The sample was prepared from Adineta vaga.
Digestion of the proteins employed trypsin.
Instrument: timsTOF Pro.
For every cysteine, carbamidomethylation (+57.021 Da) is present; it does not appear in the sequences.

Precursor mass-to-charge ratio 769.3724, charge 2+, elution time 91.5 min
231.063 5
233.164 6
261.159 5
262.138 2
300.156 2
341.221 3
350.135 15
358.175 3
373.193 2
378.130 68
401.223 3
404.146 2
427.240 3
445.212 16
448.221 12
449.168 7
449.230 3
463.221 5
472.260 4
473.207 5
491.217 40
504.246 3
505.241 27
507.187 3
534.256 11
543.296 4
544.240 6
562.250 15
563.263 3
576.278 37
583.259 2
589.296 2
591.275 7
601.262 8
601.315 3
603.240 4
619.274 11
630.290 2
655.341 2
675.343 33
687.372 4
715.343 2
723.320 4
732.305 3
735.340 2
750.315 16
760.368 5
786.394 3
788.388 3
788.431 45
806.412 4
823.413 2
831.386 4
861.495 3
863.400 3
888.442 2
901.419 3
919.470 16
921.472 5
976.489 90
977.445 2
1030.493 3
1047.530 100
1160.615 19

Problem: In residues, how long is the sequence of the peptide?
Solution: A total of 14 residues.

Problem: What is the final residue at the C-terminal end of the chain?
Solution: K (lysine).

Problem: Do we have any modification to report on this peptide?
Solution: None to report.

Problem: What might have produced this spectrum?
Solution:
- DDFLAGMIVAGWDK | 0.99

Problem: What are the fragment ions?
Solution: b_2 at 231.06; internal-FL-CO at 233.16; internal-FL at 261.16; y_2 at 262.14; internal-IVAG at 341.22; a_3 at 350.14; internal-LAGM at 373.19; b_3 at 378.13; internal-GMIV at 401.22; y_3 at 448.22; a_4 at 463.22; b_4-H2O at 473.21; b_4 at 491.22; y_4 at 505.24; a_5 at 534.26; b_5-H2O at 544.24; b_5 at 562.25; y_5 at 576.28; a_6 at 591.28; b_6-H2O at 601.26; b_6 at 619.27; y_6 at 675.34; b_7-H2O at 732.31; b_7 at 750.32; p-H2O(2+) at 760.37; y_7 at 788.43; b_8 at 863.40; y_8 at 919.47; y_9 at 976.49; y_10-NH3 at 1030.49; y_10 at 1047.53; y_11 at 1160.62

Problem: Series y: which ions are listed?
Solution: y2, y3, y4, y5, y6, y7, y8, y9, y10 and y11.

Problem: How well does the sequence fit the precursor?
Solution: The error is +1.3 ppm, given a calculated m/z of 769.3714.

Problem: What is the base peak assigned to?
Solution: The signal at m/z 1047.530 corresponds to y_10, namely the last 10 residues (AGMIVAGWDK), charge 1+.